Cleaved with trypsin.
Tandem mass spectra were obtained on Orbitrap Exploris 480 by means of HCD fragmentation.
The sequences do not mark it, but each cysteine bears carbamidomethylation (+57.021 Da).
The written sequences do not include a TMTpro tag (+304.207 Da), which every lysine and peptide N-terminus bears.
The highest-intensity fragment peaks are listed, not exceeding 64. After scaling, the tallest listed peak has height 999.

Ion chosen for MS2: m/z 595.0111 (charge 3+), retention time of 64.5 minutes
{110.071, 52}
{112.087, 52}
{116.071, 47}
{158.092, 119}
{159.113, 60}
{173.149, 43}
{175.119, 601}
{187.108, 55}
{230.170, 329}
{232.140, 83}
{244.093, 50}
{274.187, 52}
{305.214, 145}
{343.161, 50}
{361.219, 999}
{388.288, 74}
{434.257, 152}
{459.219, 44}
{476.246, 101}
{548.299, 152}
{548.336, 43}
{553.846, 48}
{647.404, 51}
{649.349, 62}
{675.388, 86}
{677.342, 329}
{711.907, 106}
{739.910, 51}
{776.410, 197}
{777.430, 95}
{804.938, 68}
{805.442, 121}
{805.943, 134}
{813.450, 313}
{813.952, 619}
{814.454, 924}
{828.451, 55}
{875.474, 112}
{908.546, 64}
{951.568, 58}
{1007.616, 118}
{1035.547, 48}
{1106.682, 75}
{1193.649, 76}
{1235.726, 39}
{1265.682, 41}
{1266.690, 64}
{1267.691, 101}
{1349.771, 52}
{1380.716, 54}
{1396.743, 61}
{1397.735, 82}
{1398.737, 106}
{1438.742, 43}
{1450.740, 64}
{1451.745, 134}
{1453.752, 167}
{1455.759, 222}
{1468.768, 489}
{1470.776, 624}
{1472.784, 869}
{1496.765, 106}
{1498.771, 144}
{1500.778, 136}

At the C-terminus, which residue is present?
R, that is, arginine.

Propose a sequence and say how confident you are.
  ENEVVKDSVR	confident, 99%

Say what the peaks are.
112.087 → immonium R-NH3
158.092 → y1-NH3
175.119 → y1
274.187 → y2
305.214 → cleaved tag
343.161 → NEV internal
361.219 → y3
434.257 → b1
459.219 → y4-NH3
476.246 → y4
548.299 → b2
553.846 → y7(2+)
647.404 → VKD internal
649.349 → a3
675.388 → y9(2+)
677.342 → b3
711.907 → b7(2+)
776.410 → b4
875.474 → b5
908.546 → y5
1007.616 → y6
1106.682 → y7
1235.726 → y8
1349.771 → y9

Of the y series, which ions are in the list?
y1, y2, y3, y4, y5, y6, y7, y8 and y9.

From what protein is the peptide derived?
Olfactomedin-like protein 2A (OLFML2A, Q68BL7), residues 163 to 172.

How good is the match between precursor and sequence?
By calculation the m/z is 595.0117, which means an error of -1.0 ppm.

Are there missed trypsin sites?
Yes, 1; the enzyme did not cut after K6.